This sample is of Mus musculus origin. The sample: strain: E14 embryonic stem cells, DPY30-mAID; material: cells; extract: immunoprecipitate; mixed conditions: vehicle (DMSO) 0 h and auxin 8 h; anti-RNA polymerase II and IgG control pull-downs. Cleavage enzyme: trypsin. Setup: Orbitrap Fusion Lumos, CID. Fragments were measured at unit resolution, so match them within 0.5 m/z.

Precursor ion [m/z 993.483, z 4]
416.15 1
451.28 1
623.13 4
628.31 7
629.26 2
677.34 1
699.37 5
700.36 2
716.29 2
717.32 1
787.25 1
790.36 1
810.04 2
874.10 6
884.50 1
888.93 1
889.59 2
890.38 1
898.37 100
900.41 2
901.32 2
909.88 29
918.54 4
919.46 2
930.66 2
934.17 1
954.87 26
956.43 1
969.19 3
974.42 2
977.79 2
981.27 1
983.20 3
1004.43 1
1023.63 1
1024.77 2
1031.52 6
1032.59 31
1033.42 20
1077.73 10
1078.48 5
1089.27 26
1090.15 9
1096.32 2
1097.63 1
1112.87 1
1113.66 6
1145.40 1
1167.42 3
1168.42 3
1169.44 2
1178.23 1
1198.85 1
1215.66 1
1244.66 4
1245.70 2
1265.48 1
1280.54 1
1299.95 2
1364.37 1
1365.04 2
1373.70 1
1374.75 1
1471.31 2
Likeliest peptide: (+304.21)-AEGDLQINVEDEEAFVLPPAGETDQDGQAPDLQR, very likely, 90%
Molecular formula: C163[13C]7H265N43[15N]2O64; Matched intensity: 71%; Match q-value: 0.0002; Protein: 28S rRNA (cytosine-C(5))-methyltransferase (Nop2, Q922K7); Organism: Mus musculus
Identified fragments:
| m/z | ion |
|---|---|
| 628.31 | y5 |
| 629.26 | y5 M+1 |
| 699.37 | y6 |
| 700.36 | y6 M+1 |
| 874.10 | b13^2 |
| 898.37 | y17^2 |
| 900.41 | b6-H2O |
| 901.32 | b6-H2O M+1 |
| 909.88 | b14^2 |
| 918.54 | b6 |
| 919.46 | b6 M+1 |
| 954.87 | y18^2 |
| 1031.52 | b7 |
| 1032.59 | b16^2 |
| 1077.73 | y20^2 |
| 1089.27 | b17^2 |
| 1244.66 | b9 |
| 1245.70 | b9 M+1 |